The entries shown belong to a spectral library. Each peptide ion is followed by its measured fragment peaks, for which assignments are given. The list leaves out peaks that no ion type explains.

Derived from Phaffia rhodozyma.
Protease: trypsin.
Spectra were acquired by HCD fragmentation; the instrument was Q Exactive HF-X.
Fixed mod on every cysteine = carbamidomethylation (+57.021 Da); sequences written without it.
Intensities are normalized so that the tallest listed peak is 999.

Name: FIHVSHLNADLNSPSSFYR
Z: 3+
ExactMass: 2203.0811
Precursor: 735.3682
ms2:
  110.071: 368  # imm(H)
  120.081: 409  # imm(F)
  136.076: 213  # imm(Y)
  175.119: 213  # y1
  186.087: 152  # internal NA
  228.135: 99  # internal LN
  233.165: 444  # a2
  237.135: 158  # internal HV
  251.150: 137  # internal IH
  378.687: 285  # y6 2+
  398.218: 283  # b3
  461.225: 95  # internal HVSH
  474.756: 218  # b8 2+
  497.288: 100  # b4
  567.789: 649  # b10 2+
  572.284: 133  # y4
  624.329: 122  # b11 2+
  659.315: 255  # y5
  703.367: 98  # b6-H2O
  721.373: 103  # b6
  756.367: 999  # y6
  843.401: 416  # y7
  940.419: 131  # y8-NH3
  948.505: 98  # b8
  957.442: 494  # y8
  1070.526: 128  # y9
  1134.570: 208  # b10
  1185.554: 101  # y10
Posterior probability: 99%

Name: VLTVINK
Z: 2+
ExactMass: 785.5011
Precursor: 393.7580
ms2:
  129.102: 548  # y1-H2O
  130.086: 191  # y1-NH3
  147.113: 323  # y1
  185.165: 999  # a2
  213.160: 319  # b2
  244.129: 82  # y2-NH3
  261.156: 399  # y2
  296.198: 74  # b3-H2O
  314.207: 72  # b3
  335.218: 55  # y6-H2O 2+
  374.240: 312  # y3
  473.308: 82  # y4
  574.355: 597  # y5
  669.429: 68  # y6-H2O
  687.439: 127  # y6
Posterior probability: 99%

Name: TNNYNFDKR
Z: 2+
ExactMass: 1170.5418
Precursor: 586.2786
ms2:
  136.076: 372  # imm(Y)
  175.119: 524  # y1
  188.102: 126  # a2
  198.087: 277  # b2-H2O
  199.071: 137  # b2-NH3
  216.098: 771  # b2
  303.213: 999  # y2
  330.140: 164  # b3
  478.735: 134  # y7 2+
  535.752: 141  # y8 2+
  565.308: 186  # y4
  577.767: 229  # precursor-NH3 2+
  679.350: 459  # y5
  842.414: 398  # y6
  939.428: 126  # y7-NH3
  956.456: 533  # y7
Posterior probability: 99%

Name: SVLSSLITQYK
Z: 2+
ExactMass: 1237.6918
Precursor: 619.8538
ms2:
  129.102: 57  # y1-H2O
  130.086: 37  # y1-NH3
  147.113: 65  # y1
  159.113: 999  # a2
  173.128: 97  # internal LS-CO
  183.113: 26  # internal LS-H2O
  187.108: 739  # b2
  201.123: 140  # internal LS
  227.175: 29  # internal LI
  230.113: 50  # internal TQ
  270.144: 89  # internal LSS-H2O
  282.181: 31  # b3-H2O
  288.155: 47  # internal LSS
  300.191: 130  # b3
  310.176: 141  # y2
  314.207: 26  # internal SLI
  369.213: 33  # b4-H2O
  383.229: 53  # y6 2+
  387.224: 25  # b4
  401.239: 57  # internal LSSL
  417.739: 36  # y7-H2O 2+
  420.224: 65  # y3-H2O
  421.206: 72  # y3-NH3
  438.234: 128  # y3
  456.247: 26  # b5-H2O
  539.282: 367  # y4
  652.365: 254  # y5
  765.450: 132  # y6
  852.482: 264  # y7
  921.505: 25  # y8-H2O
  939.514: 515  # y8
  1034.588: 33  # y9-H2O
  1052.598: 371  # y9
Posterior probability: 99%

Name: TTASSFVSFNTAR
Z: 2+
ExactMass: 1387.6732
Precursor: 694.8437
ms2:
  120.081: 615  # imm(F)
  159.076: 289  # internal AS
  175.108: 532  # a2
  175.119: 680  # y1
  185.092: 999  # b2-H2O
  203.103: 567  # b2
  256.129: 683  # b3-H2O
  274.139: 144  # b3
  334.175: 130  # internal SFV
  461.248: 151  # y4
  608.315: 237  # y5
  794.415: 879  # y7
  941.485: 695  # y8
  1028.516: 527  # y9
  1115.551: 730  # y10
  1186.582: 682  # y11
Posterior probability: 99%